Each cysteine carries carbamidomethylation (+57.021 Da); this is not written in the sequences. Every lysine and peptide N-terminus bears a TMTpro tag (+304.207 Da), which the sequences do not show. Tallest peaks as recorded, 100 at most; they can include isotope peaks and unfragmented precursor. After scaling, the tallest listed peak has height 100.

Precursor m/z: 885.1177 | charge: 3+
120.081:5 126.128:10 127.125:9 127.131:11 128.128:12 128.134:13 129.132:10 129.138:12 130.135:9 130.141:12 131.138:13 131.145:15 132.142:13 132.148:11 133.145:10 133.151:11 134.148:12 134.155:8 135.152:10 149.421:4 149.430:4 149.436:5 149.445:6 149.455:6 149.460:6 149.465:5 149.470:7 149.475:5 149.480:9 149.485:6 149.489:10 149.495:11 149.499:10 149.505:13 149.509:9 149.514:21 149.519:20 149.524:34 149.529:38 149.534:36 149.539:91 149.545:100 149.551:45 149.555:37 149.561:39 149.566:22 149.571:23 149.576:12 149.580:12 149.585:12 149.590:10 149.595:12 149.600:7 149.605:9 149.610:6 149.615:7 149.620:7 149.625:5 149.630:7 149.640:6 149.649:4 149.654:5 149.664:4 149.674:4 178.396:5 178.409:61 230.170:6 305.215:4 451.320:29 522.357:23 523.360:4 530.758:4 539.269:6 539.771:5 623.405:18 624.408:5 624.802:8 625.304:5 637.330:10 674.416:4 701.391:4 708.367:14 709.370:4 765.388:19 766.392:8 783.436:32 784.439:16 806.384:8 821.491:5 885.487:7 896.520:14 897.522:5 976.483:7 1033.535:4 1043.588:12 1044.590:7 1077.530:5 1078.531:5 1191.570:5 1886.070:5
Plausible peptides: {"M[+15.9949]ANAGPNTNGSQFFICTAK": "99%"}
Modified residues: oxidation on M1 | Intensity explained: 34% | Cleavages seen: 12 of 18 | Peptide ends: one end was not made by the enzyme | Stretches of unproven order: M1-N3, P6-N7, G10-F13
Ion assignments: 120.081 is immonium F; 126.128 is reporter ion; 127.125 is reporter ion; 127.131 is reporter ion; 128.128 is reporter ion; 128.134 is reporter ion; 129.132 is reporter ion; 129.138 is reporter ion; 130.135 is reporter ion; 130.141 is reporter ion; 131.138 is reporter ion; 131.145 is reporter ion; 132.142 is reporter ion; 132.148 is reporter ion; 133.145 is reporter ion; 133.151 is reporter ion; 134.148 is reporter ion; 134.155 is reporter ion; 135.152 is reporter ion; 305.215 is whole tag; 451.320 is y1; 522.357 is y2; 523.360 is y2 iso1; 623.405 is y3; 624.408 is y3 iso1; 637.330 is b3; 701.391 is b5-64; 708.367 is b4; 709.370 is b4 iso1; 765.388 is b5; 766.392 is b5 iso1; 783.436 is y4; 784.439 is y4 iso1; 896.520 is y5; 897.522 is y5 iso1; 976.483 is b7; 1043.588 is y6; 1044.590 is y6 iso1; 1077.530 is b8; 1078.531 is b8 iso1; 1191.570 is b9

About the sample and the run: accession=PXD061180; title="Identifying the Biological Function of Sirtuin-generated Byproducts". The sample is from Homo sapiens. The sample: strain: HCT116; material: cell lysate; extract: soluble fraction after 48-58 °C heat gradient; multiplexed treatments: water control, O-acetyl-ADP-ribose, ADP-ribose, nicotinamide, NAD, AMP (1 mM each). Protein cleavage by trypsin. Mass spectrometer: Orbitrap Fusion Lumos. Fragmentation method: HCD.